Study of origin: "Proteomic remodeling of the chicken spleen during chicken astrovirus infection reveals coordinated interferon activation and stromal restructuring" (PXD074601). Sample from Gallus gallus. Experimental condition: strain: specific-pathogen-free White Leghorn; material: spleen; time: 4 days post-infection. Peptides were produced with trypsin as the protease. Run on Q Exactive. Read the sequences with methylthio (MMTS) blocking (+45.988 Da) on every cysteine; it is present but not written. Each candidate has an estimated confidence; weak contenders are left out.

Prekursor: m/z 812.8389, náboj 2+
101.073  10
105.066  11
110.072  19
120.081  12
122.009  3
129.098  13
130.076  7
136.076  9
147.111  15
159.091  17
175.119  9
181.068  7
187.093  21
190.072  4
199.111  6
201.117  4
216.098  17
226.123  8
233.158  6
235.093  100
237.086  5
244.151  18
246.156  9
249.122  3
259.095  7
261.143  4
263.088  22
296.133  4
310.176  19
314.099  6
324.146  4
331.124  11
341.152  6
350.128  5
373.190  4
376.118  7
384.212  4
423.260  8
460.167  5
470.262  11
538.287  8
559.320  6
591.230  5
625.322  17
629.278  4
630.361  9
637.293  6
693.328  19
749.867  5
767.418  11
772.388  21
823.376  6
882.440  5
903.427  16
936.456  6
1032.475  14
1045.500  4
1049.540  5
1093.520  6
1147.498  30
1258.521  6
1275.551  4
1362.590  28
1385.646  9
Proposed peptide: CISQDEMFSDIYK
Chance of being right: 99%
Modified residues: only the fixed ones | Formula: C69H105N15O24S3 | Bonds covered: 11 of 12 | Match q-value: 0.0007 | Protein: Translationally-controlled tumor protein homolog (TPT1, P43347) | Position in protein: 7-19 | Protein's organism: Gallus gallus
Labelled peaks:
235.093	a2
1147.498	y9
1362.590	y11
263.088	b2
772.388	y6
310.176	y2
625.322	y5
216.098	int(SQ)
903.427	y7
147.111	y1
1032.475	y8
120.081	F immonium
331.124	int(SQD)
136.076	Y immonium
538.287	y4
423.260	y3
376.118	int(DEM)
1258.521	y10-NH3
460.167	b4-H2O
1275.551	y10
629.278	y10-H2O 2+
122.009	a1